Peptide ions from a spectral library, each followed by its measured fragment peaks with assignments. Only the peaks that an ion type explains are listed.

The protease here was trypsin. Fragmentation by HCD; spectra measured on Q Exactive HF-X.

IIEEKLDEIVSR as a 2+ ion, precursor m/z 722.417
102.06 | 0.061 immonium E
175.12 | 0.171 y(1)
199.18 | 1.000 a(2)
215.14 | 0.056 int(IE-CO)
227.18 | 0.573 b(2)
240.14 | 0.183 int(EK-H2O)
243.14 | 0.153 int(IE)
258.15 | 0.083 int(EK)
259.10 | 0.082 int(EE)
262.15 | 0.122 y(2)
356.22 | 0.218 b(3)
361.22 | 0.131 y(3)
474.31 | 0.129 y(4)
480.29 | 0.166 y(8)(2+)
485.27 | 0.146 b(4)
535.80 | 0.092 y(9)-H2O(2+)
544.81 | 0.153 y(9)(2+)
600.32 | 0.377 y(10)-H2O(2+)
603.35 | 0.253 y(5)
609.33 | 0.322 y(10)(2+)
613.36 | 0.069 b(5)
665.87 | 0.358 y(11)(2+)
713.41 | 0.116 prec-H2O(2+)
718.38 | 0.467 y(6)
831.47 | 0.700 y(7)
841.47 | 0.050 b(7)
959.57 | 0.321 y(8)
1088.61 | 0.274 y(9)
1199.65 | 0.057 y(10)-H2O
1217.65 | 0.550 y(10)
Conf.: 99%